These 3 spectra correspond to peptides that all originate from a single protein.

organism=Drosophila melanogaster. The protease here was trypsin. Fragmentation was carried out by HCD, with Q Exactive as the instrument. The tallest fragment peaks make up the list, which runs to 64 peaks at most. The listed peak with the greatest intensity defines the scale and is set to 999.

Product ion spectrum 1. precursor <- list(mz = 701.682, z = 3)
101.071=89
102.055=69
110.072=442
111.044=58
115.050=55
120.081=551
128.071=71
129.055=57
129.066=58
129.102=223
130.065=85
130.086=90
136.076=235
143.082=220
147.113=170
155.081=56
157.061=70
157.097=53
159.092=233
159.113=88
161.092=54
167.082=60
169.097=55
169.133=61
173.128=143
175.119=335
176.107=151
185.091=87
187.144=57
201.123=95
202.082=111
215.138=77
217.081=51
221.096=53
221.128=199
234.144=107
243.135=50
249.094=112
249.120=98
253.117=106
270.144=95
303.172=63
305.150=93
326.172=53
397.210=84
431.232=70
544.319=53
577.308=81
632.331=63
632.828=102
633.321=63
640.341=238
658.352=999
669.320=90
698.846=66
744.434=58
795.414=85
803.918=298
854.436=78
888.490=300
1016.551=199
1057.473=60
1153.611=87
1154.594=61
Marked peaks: 175.12 y1; 303.17 y2; 431.23 y3; 544.32 y4; 744.43 y6; 888.49 y8; 1016.55 y9; 1153.61 y10; 577.31 y10++; 698.85 y12++; 803.92 y14++; 854.44 y15++; 249.12 b2; 632.33 y11-H2O++; 632.83 y11-NH3++; 795.41 y14-NH3++; 221.13 a2; 326.17 int PLD; 101.07 immonium Q; 110.07 immonium H; 120.08 immonium F
Likeliest peptide: FTM(ox)TPLDQHQGSSLLQQR (prob. 99%)

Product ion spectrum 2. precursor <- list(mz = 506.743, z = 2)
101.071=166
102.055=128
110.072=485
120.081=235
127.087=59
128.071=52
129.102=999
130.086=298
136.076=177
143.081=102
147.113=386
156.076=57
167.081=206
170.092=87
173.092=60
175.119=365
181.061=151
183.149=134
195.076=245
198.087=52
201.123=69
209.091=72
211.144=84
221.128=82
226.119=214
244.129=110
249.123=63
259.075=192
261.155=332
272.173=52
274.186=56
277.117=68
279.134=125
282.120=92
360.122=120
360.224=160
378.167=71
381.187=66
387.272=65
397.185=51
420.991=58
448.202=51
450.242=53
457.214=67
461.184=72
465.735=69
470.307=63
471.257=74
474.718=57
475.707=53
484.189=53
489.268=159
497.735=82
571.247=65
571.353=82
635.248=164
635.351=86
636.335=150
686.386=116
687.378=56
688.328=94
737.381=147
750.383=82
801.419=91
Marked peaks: 147.11 y1; 261.16 y2; 360.22 y3; 489.27 y4; 636.34 y5; 737.38 y6; 129.10 y1-H2O; 130.09 y1-NH3; 244.13 y2-NH3; 471.26 y4-H2O; 259.08 b2-NH3; 360.12 b3-NH3; 635.25 b5-H2O; 688.33 b6-CH4SO; 101.07 a1; 497.74 precursor-H2O++; 378.17 int TFE; 102.06 immonium E; 120.08 immonium F
Likeliest peptide: QM(ox)TFEVNK (prob. 99%)

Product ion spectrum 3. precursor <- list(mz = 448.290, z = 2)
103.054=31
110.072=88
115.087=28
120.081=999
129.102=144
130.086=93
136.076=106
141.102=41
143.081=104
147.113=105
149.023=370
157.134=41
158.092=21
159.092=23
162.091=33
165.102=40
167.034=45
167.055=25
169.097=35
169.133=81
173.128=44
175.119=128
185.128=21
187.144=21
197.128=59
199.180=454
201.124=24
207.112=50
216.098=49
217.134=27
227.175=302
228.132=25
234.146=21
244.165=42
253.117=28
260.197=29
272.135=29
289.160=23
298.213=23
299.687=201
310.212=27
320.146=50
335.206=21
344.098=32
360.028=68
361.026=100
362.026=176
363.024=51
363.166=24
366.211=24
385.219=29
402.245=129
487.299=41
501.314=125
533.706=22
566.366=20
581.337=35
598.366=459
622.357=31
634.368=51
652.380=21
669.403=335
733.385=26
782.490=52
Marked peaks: 175.12 y1; 289.16 y2; 402.25 y3; 501.31 y4; 598.37 y5; 299.69 y5++; 669.40 y6; 335.21 y6++; 782.49 y7; 227.18 b2; 298.21 b3; 158.09 y1-NH3; 272.14 y2-NH3; 385.22 y3-NH3; 581.34 y5-NH3; 652.38 y6-NH3; 199.18 a2; 310.21 int PVL
Likeliest peptide: LLAPVLNR (prob. 99%)

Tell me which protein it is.
Nucleolar protein 10 (l(2)34Fd, Q9V3P2).

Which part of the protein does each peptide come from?
LLAPVLNR (499-506), FTMTPLDQHQGSSLLQQR (626-643), QMTFEVNK (674-681).

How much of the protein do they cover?
Out of 721 residues, 34; that is 5%.